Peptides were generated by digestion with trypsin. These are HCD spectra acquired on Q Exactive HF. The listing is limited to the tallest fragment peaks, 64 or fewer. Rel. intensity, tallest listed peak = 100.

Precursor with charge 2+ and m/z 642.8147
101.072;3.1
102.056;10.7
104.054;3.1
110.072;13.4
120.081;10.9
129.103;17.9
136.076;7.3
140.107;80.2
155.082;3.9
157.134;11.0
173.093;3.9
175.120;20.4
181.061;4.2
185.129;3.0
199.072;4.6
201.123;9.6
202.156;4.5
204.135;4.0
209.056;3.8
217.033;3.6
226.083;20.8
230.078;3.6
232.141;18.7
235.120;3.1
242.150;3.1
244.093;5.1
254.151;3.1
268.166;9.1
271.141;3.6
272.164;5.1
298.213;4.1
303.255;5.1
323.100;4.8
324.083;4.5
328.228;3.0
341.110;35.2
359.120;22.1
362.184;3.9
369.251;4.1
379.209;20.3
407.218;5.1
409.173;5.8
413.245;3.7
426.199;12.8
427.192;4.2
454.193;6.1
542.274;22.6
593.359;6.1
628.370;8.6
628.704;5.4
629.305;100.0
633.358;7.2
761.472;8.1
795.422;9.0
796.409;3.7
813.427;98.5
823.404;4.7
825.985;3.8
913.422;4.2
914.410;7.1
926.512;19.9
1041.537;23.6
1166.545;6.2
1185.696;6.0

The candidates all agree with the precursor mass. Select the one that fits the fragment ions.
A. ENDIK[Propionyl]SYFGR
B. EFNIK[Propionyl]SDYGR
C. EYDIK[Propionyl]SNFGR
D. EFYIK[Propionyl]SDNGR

A; ENDIK[Propionyl]SYFGR.

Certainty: 90%
Identified fragments: 102.06 (a1) | 120.08 (Imm-F) | 136.08 (Imm-Y) | 175.12 (y1) | 226.08 (b2-H2O) | 230.08 (ND internal) | 232.14 (y2) | 244.09 (b2) | 298.21 (IK[Propionyl] internal) | 341.11 (b3-H2O) | 359.12 (b3) | 362.18 (y3-NH3) | 379.21 (y3) | 407.22 (y6++) | 454.19 (b4-H2O) | 542.27 (y4) | 629.31 (y5) | 795.42 (y6-H2O) | 813.43 (y6) | 926.51 (y7) | 1041.54 (y8)